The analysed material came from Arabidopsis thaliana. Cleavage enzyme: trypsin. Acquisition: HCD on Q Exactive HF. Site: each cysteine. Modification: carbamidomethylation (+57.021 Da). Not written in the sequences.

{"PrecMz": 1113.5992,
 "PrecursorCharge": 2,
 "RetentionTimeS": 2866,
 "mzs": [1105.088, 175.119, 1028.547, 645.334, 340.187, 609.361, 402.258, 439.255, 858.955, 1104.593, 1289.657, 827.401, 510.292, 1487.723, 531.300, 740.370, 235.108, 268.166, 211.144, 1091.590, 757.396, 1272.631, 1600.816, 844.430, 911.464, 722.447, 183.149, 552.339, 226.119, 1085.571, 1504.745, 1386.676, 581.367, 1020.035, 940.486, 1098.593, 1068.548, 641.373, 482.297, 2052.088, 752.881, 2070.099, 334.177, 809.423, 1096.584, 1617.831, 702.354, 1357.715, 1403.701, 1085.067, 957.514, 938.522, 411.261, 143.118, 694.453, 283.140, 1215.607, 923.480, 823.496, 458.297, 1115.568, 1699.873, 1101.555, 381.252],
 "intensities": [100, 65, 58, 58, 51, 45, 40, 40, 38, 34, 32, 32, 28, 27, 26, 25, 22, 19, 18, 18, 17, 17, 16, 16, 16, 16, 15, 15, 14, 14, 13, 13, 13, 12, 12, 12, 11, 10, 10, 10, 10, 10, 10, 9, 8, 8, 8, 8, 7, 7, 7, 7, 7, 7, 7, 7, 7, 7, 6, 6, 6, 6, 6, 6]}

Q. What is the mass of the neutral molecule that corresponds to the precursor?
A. 2225.184 Da = 2 × (m/z − 1.00728).

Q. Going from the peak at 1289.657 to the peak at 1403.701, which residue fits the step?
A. The residue mass of asparagine (N) is 114.043, which matches the gap of 114.044.

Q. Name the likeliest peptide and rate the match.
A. GLPLEVITNGFQISPEEARR
Estimated probability: 0.99

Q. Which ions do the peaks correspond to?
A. parent-NH3²⁺ at 1105.088, y1 at 175.119, y18²⁺ at 1028.547, y11²⁺ at 645.334, internal PLE at 340.187, b6 at 609.361, y3 at 402.258, internal PLEV at 439.255, y15²⁺ at 858.955, parent-H2O²⁺ at 1104.593, y11 at 1289.657, y7-NH3 at 827.401, b5 at 510.292, y13-NH3 at 1487.723, y4 at 531.300, y6-NH3 at 740.370, b3 at 268.166, internal LP at 211.144, y6 at 757.396, y11-NH3 at 1272.631, y14-NH3 at 1600.816, y7 at 844.430, b7 at 722.447, internal LP-CO at 183.149, internal PLEVI at 552.339, y9 at 1085.571, y13 at 1504.745, y12-NH3 at 1386.676, a6 at 581.367, y18-NH3²⁺ at 1020.035, y8-NH3 at 940.486, y9-NH3 at 1068.548, a5 at 482.297, b19 at 2052.088, y13²⁺ at 752.881, y14²⁺ at 809.423, y14 at 1617.831, y12²⁺ at 702.354, y12 at 1403.701, y8 at 957.514, a2 at 143.118, a7 at 694.453, y10-NH3 at 1215.607, y16²⁺ at 923.480, b8 at 823.496, y15-NH3 at 1699.873, b4 at 381.252

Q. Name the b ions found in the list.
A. b3, b4, b5, b6, b7, b8 and b19.

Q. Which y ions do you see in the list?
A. y1, y3, y4, y6, y7, y8, y9, y11, y12, y13, y14, y15, y16 and y18.

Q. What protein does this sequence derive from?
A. 12S seed storage protein CRA1 (CRA1, P15455), residues 426 to 445 (shared; other genes: 5).

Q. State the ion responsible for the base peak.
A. Ion parent-NH3²⁺ is the peak at m/z 1105.088: the whole peptide after loss of ammonia.